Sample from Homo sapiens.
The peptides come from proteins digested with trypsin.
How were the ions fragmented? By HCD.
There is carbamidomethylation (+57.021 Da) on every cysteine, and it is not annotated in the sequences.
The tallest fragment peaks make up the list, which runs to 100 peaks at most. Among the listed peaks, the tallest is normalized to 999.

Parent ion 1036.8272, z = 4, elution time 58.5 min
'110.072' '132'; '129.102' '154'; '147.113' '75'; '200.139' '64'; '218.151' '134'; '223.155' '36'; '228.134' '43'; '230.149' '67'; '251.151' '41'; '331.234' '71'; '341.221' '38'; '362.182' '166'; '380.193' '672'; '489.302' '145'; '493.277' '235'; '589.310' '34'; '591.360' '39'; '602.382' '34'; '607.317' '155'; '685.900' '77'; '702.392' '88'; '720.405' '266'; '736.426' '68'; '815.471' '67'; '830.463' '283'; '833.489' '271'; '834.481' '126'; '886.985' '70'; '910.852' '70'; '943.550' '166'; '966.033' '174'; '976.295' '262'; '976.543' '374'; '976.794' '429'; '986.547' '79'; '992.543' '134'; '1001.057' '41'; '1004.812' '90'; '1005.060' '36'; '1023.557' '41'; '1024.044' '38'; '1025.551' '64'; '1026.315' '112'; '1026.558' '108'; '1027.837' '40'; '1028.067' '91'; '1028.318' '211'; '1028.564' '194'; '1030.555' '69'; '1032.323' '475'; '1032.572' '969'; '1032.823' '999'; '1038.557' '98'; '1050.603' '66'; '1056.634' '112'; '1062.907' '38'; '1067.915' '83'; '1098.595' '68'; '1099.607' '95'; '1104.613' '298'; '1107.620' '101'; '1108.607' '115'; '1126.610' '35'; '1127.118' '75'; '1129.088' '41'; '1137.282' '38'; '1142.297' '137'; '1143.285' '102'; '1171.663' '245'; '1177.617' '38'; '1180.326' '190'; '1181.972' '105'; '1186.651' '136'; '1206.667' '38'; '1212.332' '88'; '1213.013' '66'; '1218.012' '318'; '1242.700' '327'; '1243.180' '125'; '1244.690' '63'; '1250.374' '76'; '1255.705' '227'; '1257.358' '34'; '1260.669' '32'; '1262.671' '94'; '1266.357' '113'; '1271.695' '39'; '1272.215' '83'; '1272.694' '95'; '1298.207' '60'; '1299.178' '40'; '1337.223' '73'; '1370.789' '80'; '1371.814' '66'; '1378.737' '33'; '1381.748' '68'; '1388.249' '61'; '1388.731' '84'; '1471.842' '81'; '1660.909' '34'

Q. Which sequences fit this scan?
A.
1. ELHINLIPNKQDRTLTIVDTGIGMTKADLINNLGTIAK 0.99

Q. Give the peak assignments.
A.
m/z 110.07: imm H
m/z 129.10: y1-H2O
m/z 147.11: y1
m/z 200.14: y2-H2O
m/z 218.15: y2
m/z 223.16: internal LH-CO
m/z 228.13: internal IN
m/z 230.15: internal TK
m/z 251.15: internal LH
m/z 331.23: y3
m/z 341.22: internal INL
m/z 362.18: b3-H2O
m/z 380.19: b3
m/z 489.30: y5
m/z 493.28: b4
m/z 589.31: b5-H2O
m/z 602.38: y6
m/z 607.32: b5
m/z 685.90: y13++
m/z 702.39: b6-H2O
m/z 720.41: b6
m/z 736.43: y14++
m/z 815.47: b7-H2O
m/z 830.46: y8
m/z 833.49: b7
m/z 886.99: y17++
m/z 943.55: y9
m/z 966.03: y19++
m/z 976.30: y36++++
m/z 976.54: y36++++ 13C
m/z 976.79: y36++++ 13C2
m/z 1023.56: y20++
m/z 1026.56: b9-H2O
m/z 1032.32: precursor-H2O++++
m/z 1032.57: precursor-NH3++++
m/z 1032.82: precursor-NH3++++ 13C
m/z 1056.63: y10
m/z 1067.92: b29+++
m/z 1098.60: b19-H2O++
m/z 1104.61: y31+++
m/z 1107.62: b19++
m/z 1142.30: y32+++
m/z 1171.66: y11
m/z 1186.65: b21++
m/z 1218.01: y34+++
m/z 1242.70: y12
m/z 1243.18: b22++
m/z 1255.71: y35+++
m/z 1271.70: b23++
m/z 1337.22: b24++
m/z 1370.79: y13
m/z 1378.74: b25-H2O++
m/z 1471.84: y14